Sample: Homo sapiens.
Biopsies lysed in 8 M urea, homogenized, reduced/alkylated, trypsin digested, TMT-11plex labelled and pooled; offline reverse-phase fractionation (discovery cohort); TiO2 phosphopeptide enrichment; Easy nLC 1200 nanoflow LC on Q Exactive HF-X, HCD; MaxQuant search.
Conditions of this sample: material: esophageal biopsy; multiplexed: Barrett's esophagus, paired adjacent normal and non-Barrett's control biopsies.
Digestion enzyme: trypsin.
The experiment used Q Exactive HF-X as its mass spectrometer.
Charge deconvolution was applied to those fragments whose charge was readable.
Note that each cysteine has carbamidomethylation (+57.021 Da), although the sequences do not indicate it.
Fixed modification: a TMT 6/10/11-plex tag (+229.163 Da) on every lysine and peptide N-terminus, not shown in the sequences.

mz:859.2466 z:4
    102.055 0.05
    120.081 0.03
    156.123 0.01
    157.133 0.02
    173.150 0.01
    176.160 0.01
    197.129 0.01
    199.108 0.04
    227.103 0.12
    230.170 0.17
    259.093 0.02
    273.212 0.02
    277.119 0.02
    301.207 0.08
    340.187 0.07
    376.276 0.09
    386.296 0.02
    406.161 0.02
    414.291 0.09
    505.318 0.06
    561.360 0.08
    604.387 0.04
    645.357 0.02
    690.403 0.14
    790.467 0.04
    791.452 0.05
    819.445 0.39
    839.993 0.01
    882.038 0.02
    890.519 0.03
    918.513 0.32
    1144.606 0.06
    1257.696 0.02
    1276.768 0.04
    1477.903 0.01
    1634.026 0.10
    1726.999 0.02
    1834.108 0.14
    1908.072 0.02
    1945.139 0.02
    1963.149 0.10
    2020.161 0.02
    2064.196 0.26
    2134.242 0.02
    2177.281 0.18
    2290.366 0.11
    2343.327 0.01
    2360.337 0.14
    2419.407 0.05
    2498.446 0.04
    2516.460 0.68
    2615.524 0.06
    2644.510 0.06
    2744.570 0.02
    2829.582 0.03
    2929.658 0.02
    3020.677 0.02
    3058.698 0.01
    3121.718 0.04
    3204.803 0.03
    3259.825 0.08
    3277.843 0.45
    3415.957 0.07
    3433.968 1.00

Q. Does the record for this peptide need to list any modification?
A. No, there is none to report.

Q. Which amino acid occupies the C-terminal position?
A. K, lysine.

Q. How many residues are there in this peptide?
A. A total of 21 residues.

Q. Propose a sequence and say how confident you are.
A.
- ALFEEVPELLTEAEKKEWVEK [99%]

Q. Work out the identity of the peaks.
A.
102.055 immonium E
120.081 immonium F
197.129 int(VP)
199.108 int(PE-CO)
227.103 int(PE)
230.170 cleaved tag
259.093 int(EE)
273.212 a1
277.119 int(FE)
301.207 b1
340.187 int(PEL)
376.276 y1
386.296 a2
406.161 int(FEE)
414.291 b2
505.318 y2
561.360 b3
604.387 y3
690.403 b4
790.467 y4
791.452 a5
819.445 b5
882.038 y8 2+
890.519 a6
918.513 b6
1144.606 b8
1257.696 b9
1276.768 y6
1634.026 y7
1834.108 y9
1945.139 y10-H2O
1963.149 y10
2064.196 y11
2177.281 y12
2290.366 y13
2419.407 y14
2498.446 b16-NH3
2516.460 y15
2615.524 y16
2644.510 b17
2744.570 y17
2929.658 b19
3020.677 y19
3058.698 b20
3433.968 precursor

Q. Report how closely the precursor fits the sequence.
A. Calculated m/z 859.2465 implies an error of +0.2 ppm.

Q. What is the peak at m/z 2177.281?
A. The ion y12 accounts for m/z 2177.281: the last 12 residues (LTEAEKKEWVEK), charge 1+.